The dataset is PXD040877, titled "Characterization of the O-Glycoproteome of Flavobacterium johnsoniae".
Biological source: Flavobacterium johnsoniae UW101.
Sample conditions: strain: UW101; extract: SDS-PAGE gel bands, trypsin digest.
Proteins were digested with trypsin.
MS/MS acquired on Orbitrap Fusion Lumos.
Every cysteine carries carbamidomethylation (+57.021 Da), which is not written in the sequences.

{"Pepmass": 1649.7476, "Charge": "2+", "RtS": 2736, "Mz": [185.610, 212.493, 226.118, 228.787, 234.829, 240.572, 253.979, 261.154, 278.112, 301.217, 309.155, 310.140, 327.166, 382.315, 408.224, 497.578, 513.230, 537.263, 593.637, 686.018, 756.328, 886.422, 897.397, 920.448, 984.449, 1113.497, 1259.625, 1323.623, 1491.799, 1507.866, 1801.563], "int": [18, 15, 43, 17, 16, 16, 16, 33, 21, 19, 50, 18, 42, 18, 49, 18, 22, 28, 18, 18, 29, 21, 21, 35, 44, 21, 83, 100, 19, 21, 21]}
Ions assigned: 261.154 [y3 +GGK]; 408.224 [y4 +F]; 537.263 [y5 +E]; 897.397 [y8 +NM(+15.99)V]; 984.449 [y9 +S]; 1113.497 [y10 +E]; 1323.623 [y12 +PL]; 920.448 [y9-CH4SO]; 1259.625 [y12-CH4SO]; 309.155 [PQT-H2O internal]; 327.166 [PQT internal]
First choice: GYNPQTASSLSNPNAGGPFDPLESNM(+15.99)VEFGGK (low)
Measured neutral mass: 3297.481 Da